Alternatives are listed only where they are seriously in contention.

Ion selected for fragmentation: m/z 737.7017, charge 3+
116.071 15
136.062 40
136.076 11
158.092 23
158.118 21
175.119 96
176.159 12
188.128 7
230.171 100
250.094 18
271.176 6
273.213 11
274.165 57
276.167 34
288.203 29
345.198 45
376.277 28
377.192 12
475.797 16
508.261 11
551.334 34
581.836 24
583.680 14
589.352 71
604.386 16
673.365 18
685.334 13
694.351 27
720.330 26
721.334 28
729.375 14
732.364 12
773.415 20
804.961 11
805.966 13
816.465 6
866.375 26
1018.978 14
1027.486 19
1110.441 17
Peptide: [+229.1629]-DYENDEDVNK[+229.1629]QLDR
Certainty: 0.90
Not ruled out: none in contention
Mods: a TMT 6/10/11-plex tag on the N-terminus and a TMT 6/10/11-plex tag on K10; Elemental formula: C87[13C]8H149N23[15N]2O35; Share of listed intensity explained: 37%; Bonds covered: 5 of 13; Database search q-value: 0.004; Protein's organism: Mus musculus; Precursor neutral mass: 2210.083 Da
Annotation:
175.119,y1 +R
551.334,y7^2+
673.365,y9^2+ +ED
345.198,b1 +[+229.1629]-D
508.261,b2 +Y
866.375,b5 +END
1110.441,b7 +ED
158.092,y1-NH3
136.076,immonium Y
230.171,cleaved tag

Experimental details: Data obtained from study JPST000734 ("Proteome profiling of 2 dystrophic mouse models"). Sample source (organism): Mus musculus. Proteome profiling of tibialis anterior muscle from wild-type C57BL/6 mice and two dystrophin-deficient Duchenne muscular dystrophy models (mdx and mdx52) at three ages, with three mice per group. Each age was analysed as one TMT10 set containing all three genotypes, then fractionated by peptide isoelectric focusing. Sample details: strain: C57BL/6 background; material: tibialis anterior muscle; health: mixed: healthy and Duchenne muscular dystrophy models; time: 80 weeks of age; multiplexed genotypes: wild type, mdx, mdx52 (3 mice each); fraction: IEF fraction 12. Digestion: trypsin. Spectra were acquired by HCD fragmentation; the instrument was Q Exactive.